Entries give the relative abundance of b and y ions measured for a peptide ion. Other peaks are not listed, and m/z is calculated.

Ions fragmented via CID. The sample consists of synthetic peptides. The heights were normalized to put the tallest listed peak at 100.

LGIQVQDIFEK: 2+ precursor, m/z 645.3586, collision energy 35
276.155 6 y2
284.197 7 b3
390.200 3 y6(2+)
412.255 20 b4
423.224 44 y3
503.764 17 y8(2+)
511.324 30 b5
536.308 23 y4
560.306 55 y9(2+)
588.817 11 y10(2+)
639.382 3 b6
651.335 24 y5
754.409 17 b7
779.393 96 y6
867.493 21 b8
878.462 100 y7
1006.520 66 y8
1014.562 9 b9
1119.604 3 y9
1143.604 14 b10
1176.626 8 y10

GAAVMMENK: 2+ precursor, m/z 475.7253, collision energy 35
147.113 3 y1
200.103 24 b3
261.156 7 y2
299.171 39 b4
376.177 4 y6(2+)
390.198 13 y3
411.696 30 y7(2+)
430.212 27 b5
447.215 14 y8(2+)
521.239 34 y4
561.252 17 b6
652.279 100 y5
690.295 8 b7
751.348 29 y6
804.338 8 b8
822.385 20 y7

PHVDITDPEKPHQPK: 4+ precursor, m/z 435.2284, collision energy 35
235.119 4 b2
281.653 1 b5(2+)
320.847 46 y8(3+)
332.177 16 b6(2+)
334.187 1 b3
359.189 13 y9(3+)
367.719 4 y6(2+)
372.224 1 y3
389.690 23 b7(2+)
392.872 10 y10(3+)
449.214 10 b4
480.767 100 y8(2+)
501.932 3 y13(3+)
502.738 2 b9(2+)
531.267 1 b14(3+)
538.280 52 y9(2+)
547.618 2 y14(3+)
562.298 19 b5
588.804 16 y10(2+)
606.336 2 y5
645.346 3 y11(2+)
663.346 2 b6
778.373 6 b7

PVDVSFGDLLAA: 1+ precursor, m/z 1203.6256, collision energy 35
411.224 5 b4
498.256 2 b5
502.287 6 y5
645.324 4 b6
702.346 3 b7
706.377 5 y7
793.409 7 y8
817.373 29 b8
892.477 2 y9
930.457 42 b9
1007.504 9 y10
1043.541 87 b10
1114.578 100 b11

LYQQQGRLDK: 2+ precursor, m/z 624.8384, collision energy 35
405.213 18 b3
486.765 36 y8(2+)
533.272 18 b4
568.296 64 y9(2+)
588.346 100 y5
716.405 18 y6
844.464 36 y7
874.453 18 b7
972.522 27 y8
987.537 18 b8
1102.564 45 b9

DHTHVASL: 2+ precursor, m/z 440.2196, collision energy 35
132.102 7 y1
219.134 59 y2
253.093 17 b2
290.171 12 y3
295.638 15 b5(2+)
331.156 39 b6(2+)
374.672 100 b7(2+)
382.706 17 y7(2+)
389.239 5 y4
491.200 15 b4
590.268 34 b5
627.346 20 y6
661.305 80 b6
748.337 12 b7

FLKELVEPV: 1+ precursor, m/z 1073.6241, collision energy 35
518.297 5 b4
631.381 7 b5
685.377 2 y6
730.450 27 b6
813.472 6 y7
859.492 100 b7
956.545 3 b8

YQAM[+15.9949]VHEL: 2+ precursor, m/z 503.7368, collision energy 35
261.145 1 y2
292.129 38 b2
363.166 6 b3
373.668 1 b6(2+)
398.203 8 y3
422.205 4 y7(2+)
438.189 12 b7(2+)
497.272 3 y4
609.270 3 b5
644.307 9 y5
715.344 100 y6
746.329 5 b6
843.403 2 y7

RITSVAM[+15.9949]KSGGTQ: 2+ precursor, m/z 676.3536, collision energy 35
449.199 25 y5
557.341 88 b5
577.294 25 y6
603.319 50 b12(2+)
628.378 100 b6
724.329 75 y7
775.413 62 b7
795.367 50 y8
903.508 62 b8
990.540 12 b9

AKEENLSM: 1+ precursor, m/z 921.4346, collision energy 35
329.182 3 b3
458.225 20 b4
464.217 1 y4
572.267 14 b5
593.260 4 y5
685.352 100 b6
722.303 6 y6
772.384 75 b7
850.398 4 y7

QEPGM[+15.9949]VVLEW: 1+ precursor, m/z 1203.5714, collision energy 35
546.292 2 y4
559.218 1 b5
645.361 3 y5
658.286 5 b6
757.355 13 b7
792.396 1 y6
870.439 21 b8
946.470 100 y8
999.482 37 b9

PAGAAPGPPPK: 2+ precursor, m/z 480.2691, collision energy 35
169.097 19 b2
226.119 19 b3
244.166 4 y2
297.156 25 b4
341.218 9 y3
368.193 41 b5
431.743 1 y10(2+)
438.271 7 y4
465.246 3 b6
495.293 4 y5
522.267 4 b7
592.345 86 y6
619.320 4 b8
663.382 38 y7
716.373 4 b9
734.420 8 y8
791.441 100 y9
862.478 30 y10